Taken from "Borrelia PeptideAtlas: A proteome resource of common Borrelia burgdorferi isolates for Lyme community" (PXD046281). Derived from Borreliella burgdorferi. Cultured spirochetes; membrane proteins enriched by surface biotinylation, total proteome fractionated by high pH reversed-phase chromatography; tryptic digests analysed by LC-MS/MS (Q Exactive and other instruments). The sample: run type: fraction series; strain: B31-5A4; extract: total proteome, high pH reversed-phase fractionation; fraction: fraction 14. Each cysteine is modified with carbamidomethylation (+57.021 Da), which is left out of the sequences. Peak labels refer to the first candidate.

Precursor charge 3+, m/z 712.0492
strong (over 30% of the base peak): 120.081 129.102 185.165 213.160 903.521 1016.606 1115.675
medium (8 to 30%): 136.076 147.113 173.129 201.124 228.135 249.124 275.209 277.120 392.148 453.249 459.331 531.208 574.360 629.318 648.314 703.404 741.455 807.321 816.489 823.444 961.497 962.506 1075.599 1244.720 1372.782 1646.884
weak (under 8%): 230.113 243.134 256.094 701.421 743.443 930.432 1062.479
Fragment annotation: 147.113 [y1 +K]; 275.209 [y2 +K]; 459.331 [y4 +AI]; 574.360 [y5 +D]; 703.404 [y6 +E]; 816.489 [y7 +I]; 903.521 [y8 +S]; 1016.606 [y9 +L]; 1115.675 [y10 +V]; 1244.720 [y11 +E]; 1372.782 [y12 +Q]; 823.444 [y15²⁺ +N[Deamidated]GT]; 961.497 [y17²⁺ +FE]; 213.160 [b2 +VI]; 129.102 [y1-H2O]; 185.165 [a2]; 173.129 [LS-CO internal]; 201.124 [LS internal]; 230.113 [TQ internal]; 243.134 [IE internal]; 249.124 [FE-CO internal]; 277.120 [FE internal]; 392.148 [FEN[Deamidated] internal]; 120.081 [imm F]
Candidate: VIFEN[Deamidated]GTQEVLSIEDAIKK - 0.99
PTMs: deamidation on N5; Formula: C95H156N22O33; Calculated mass: 2133.1205 Da; Mass error: +2.5 ppm; Residues the ladder does not order: V1-I2, F3-E4, N5-T7, A16-I17